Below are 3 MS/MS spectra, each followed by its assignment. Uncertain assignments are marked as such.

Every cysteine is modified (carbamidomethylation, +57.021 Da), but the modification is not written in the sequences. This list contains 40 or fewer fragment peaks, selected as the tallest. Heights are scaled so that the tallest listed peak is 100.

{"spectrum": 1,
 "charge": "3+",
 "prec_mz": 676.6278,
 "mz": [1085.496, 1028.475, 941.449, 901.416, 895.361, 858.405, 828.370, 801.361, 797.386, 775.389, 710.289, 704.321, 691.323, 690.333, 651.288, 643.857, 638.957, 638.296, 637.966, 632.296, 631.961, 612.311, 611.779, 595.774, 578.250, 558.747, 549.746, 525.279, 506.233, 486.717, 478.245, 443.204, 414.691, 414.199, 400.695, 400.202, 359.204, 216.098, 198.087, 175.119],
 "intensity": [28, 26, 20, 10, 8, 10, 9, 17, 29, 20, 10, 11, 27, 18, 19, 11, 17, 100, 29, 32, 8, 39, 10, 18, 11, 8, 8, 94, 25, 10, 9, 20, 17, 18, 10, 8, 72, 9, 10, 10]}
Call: QSLGHGQHGSGSGQSPS(ph)PSR
Confidence: 98%
Molecular formula: C77H123N30O33P
Explained intensity: 68%
Source protein: Hornerin (HRNR, Q86YZ3)
Neutral mass: 2026.862 Da
Explained peaks:
  175.12 y1
  198.09 b2-H2O
  216.10 b2
  359.20 y3
  414.20 b8-H2O 2+
  414.69 b8-NH3 2+
  443.20 b9-NH3 2+
  486.72 b10-NH3 2+
  506.23 b5-NH3
  525.28 y5-H3PO4
  558.75 b12-NH3 2+
  595.77 b13 2+
  611.78 y13-H3PO4 2+
  612.31 y6-H3PO4
  651.29 b14-NH3 2+
  690.33 b7-H2O
  691.32 b7-NH3
  704.32 y15-H3PO4 2+
  710.29 y6
  797.39 y8-H3PO4
  801.36 y17-H3PO4 2+
  828.37 b8-NH3
  895.36 y8
  901.42 y19-H3PO4 2+
  941.45 y10-H3PO4
  1028.48 b11-H2O
  1085.50 y12-H3PO4

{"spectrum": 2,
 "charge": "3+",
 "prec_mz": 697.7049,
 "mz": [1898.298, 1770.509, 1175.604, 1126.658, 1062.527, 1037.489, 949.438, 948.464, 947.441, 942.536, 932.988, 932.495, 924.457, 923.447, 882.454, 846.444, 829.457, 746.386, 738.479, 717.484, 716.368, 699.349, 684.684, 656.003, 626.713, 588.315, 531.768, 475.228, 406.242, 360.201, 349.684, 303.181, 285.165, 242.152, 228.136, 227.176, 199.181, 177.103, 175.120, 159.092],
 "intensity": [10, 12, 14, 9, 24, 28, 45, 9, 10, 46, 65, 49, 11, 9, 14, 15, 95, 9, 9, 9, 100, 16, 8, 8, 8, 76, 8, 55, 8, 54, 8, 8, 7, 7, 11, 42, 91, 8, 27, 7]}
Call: no reliable match
Neutral mass: 2090.093 Da

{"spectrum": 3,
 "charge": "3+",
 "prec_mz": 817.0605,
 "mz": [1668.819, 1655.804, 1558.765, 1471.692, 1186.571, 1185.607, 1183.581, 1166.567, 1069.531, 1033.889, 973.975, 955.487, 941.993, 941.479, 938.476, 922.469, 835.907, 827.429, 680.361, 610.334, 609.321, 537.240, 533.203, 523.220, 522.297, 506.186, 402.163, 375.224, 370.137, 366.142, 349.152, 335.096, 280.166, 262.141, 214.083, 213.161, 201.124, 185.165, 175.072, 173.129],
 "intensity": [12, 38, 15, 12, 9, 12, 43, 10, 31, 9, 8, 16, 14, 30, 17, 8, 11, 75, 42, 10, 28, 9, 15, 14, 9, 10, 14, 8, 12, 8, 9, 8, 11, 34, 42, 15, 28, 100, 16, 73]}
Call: no confident match
Neutral mass: 2448.160 Da

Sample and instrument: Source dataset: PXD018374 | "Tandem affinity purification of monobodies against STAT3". Sample from Homo sapiens. Instrument | Q Exactive.